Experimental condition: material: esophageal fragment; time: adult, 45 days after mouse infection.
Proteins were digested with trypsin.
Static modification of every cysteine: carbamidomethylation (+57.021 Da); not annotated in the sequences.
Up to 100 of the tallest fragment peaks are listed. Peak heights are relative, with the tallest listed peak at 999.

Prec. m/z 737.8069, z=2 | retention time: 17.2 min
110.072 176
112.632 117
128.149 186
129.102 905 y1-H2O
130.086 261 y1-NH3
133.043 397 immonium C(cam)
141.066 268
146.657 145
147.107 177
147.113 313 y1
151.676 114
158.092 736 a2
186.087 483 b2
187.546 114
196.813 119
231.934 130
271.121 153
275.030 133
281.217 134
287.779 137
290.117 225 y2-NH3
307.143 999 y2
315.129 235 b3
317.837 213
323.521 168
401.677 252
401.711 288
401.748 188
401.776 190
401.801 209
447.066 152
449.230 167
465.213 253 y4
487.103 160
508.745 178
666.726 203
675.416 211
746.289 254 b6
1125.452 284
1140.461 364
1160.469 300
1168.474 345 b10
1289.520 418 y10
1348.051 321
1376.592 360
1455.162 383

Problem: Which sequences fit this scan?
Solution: NAECDRYTGTCK
Match probability: 99%
Could also be: n/a